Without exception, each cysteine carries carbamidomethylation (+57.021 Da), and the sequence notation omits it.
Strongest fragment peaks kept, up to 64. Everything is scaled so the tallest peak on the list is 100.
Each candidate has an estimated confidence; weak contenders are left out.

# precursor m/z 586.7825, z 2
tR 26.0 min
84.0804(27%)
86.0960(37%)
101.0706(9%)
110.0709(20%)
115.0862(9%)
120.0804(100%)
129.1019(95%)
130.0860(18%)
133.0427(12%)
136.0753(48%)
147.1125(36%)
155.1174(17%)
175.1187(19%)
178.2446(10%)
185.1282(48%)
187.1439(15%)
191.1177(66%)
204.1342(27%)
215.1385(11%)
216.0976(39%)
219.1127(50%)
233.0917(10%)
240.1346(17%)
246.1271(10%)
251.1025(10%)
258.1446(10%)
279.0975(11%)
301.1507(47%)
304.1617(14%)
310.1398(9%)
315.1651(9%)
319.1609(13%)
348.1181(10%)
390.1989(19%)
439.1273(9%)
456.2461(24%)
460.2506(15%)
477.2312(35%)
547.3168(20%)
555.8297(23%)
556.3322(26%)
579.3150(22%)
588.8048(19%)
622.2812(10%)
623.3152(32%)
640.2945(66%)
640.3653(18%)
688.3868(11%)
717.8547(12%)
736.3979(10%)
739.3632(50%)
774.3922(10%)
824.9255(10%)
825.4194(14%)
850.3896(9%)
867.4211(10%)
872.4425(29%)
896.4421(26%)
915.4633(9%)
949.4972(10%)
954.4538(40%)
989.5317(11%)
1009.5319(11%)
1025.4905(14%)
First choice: FASQVYSADGK (99%)
Modifications: none
Monoisotopic mass: 1171.5510 Da
Precursor mass error: -0.4 ppm
Matched intensity: 57%
Bonds covered: 10 of 10
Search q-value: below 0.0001
Ions assigned:
mz,ion
120.08,immonium F
129.10,y1-H2O+
640.29,y6+
191.12,a2+
739.36,y7+
219.11,b2+
136.08,immonium Y
301.15,y3-H2O+
954.45,y9+
216.10,int. SQ
147.11,y1+
477.23,y5+
84.08,immonium K-NH3
204.13,y2+
390.20,y4+
130.09,y1-NH3+
1025.49,y10+
319.16,y3+
233.09,int. YS-H2O
251.10,int. YS
622.28,y6-H2O+
867.42,y8+
101.07,immonium Q
850.39,y8-NH3+
315.17,int. SQV
Probably mixed in: YDCIYGGAQK, charge 2, m/z 587.76; its peaks: b2+ 279.10, b3+ 439.13, y5+ 460.25, y6+ 623.32, y7+ 736.40

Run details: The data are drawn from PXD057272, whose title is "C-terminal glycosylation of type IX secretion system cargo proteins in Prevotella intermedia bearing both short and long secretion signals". The sample was prepared from Prevotella intermedia ATCC 25611 = DSM 20706. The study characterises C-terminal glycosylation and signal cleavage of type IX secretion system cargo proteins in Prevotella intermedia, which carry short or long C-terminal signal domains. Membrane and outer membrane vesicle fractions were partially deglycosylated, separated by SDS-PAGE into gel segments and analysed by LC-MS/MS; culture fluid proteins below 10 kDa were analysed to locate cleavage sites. Conditions of this sample: strain: ATCC 25611; medium: brain-heart infusion and tryptic soy broth with hemin, vitamin K and cysteine; time: 24 h growth. Protease: trypsin. Acquisition was done on Orbitrap Fusion Lumos.